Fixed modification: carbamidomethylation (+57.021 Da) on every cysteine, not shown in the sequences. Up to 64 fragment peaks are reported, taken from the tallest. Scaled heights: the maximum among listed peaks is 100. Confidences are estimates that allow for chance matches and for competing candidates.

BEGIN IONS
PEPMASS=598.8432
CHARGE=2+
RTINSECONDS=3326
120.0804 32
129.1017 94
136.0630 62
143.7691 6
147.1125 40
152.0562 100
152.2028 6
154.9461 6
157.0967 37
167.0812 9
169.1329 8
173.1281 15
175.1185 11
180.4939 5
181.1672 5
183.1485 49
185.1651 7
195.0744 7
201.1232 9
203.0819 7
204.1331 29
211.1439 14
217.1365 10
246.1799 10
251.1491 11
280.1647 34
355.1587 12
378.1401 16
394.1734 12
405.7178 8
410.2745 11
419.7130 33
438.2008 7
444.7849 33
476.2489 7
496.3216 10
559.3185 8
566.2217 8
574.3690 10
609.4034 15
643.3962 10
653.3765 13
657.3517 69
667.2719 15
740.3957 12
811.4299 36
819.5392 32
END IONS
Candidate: PLS[+79.9663]PILHIVK - 0.99
Calculated mass: 1195.6730 Da; Error: -1.0 ppm; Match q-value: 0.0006; From protein: Protein transport protein Sec24B (SEC24B, O95487); Position in protein: 1222-1231; Taxon: Homo sapiens; Order taken from the database: P1-L2, P4-I5
Annotation: y1-H2O 129.1017; y1 147.1125; a2 183.1485; b2 211.1439; y2 246.1799; b3-H3PO4 280.1647; b3 378.1401; y7(2+) 410.2745; b7(2+) 419.7130; y8-H3PO4(2+) 444.7849; b8(2+) 476.2489; y4 496.3216; int(PILHI) 574.3690; y5 609.4034; y7 819.5392

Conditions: Origin (species): Homo sapiens. Recorded for this sample: material: cancer cell line. The enzyme used for digestion was trypsin. Acquisition instrument: Q Exactive Plus.